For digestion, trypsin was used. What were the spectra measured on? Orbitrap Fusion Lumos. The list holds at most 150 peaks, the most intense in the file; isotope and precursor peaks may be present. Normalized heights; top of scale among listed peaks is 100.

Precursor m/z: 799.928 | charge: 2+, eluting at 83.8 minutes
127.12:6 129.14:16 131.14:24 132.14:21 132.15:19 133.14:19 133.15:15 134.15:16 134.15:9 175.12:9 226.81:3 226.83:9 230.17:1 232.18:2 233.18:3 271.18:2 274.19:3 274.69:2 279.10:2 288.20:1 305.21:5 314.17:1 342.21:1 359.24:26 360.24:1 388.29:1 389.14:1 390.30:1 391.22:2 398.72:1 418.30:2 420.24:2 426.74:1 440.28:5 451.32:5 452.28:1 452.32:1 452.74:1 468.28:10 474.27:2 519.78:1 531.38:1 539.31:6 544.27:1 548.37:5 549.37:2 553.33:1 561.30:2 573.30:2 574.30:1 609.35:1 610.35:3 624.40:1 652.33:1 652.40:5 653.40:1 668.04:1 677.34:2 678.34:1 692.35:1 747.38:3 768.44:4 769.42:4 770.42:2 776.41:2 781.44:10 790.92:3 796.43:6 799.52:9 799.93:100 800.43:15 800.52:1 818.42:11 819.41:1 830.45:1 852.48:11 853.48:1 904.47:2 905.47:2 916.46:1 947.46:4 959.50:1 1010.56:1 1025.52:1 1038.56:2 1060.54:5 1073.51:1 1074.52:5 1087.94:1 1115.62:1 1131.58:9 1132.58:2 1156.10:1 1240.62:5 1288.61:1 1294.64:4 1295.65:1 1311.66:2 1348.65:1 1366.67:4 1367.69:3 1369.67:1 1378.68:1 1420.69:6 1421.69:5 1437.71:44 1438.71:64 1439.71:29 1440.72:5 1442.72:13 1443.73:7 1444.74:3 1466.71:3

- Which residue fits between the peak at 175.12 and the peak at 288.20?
  The gap amounts to 113.08; the matching residue is leucine or isoleucine (L/I) at residue mass 113.08.

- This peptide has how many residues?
  The peptide is 11 residues long.

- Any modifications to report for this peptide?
  Yes. To report: a TMTpro tag on the N-terminus.

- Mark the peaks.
  y_1 +R (175.12), y_2 +L (288.20), y_3 +A (359.24), y_4 +D (474.27), y_5 +S (561.30), y_6 +W (747.38), y_7 +A (818.42), y_8 +E (947.46), y_9 +L (1060.54), y_10 +A (1131.58), b_1 +(tmtpro)-Y (468.28), b_2 +A (539.31), b_3 +L (652.40), b_4 +E (781.44), b_5 +A (852.48), b_6 +W (1038.56), b_8 +SD (1240.62), b_9 +A (1311.66), y_2-NH3 (271.18), y_3-NH3 (342.21), y_5-NH3 (544.27), a_1 (440.28), a_3 (624.40), a_6 (1010.56), precursor-H2O^2+ (790.92), precursor^2+ (799.93), int. ALE (314.17), int. WSD (389.14), intact tag (305.21), reporter (127.12), reporter (129.14), reporter (131.14), reporter (132.14), reporter (132.15), reporter (133.14), reporter (133.15), reporter (134.15), reporter (134.15), y_3 iso1 (360.24), b_3 iso1 (653.40), precursor^2+ iso1 (800.43), y_7 iso1 (819.41), b_5 iso1 (853.48), y_10 iso1 (1132.58)

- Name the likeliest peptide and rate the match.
    (tmtpro)-YALEAWSDALR (prob. 99%)

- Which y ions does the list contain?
  y1, y2, y3, y4, y5, y6, y7, y8, y9 and y10.

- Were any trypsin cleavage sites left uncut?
  No missed cleavages.

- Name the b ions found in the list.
  b1, b2, b3, b4, b5, b6, b8 and b9.

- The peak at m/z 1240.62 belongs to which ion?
  m/z 1240.62 is labelled b_8, which refers to the first 8 residues (YALEAWSD), charge 1+.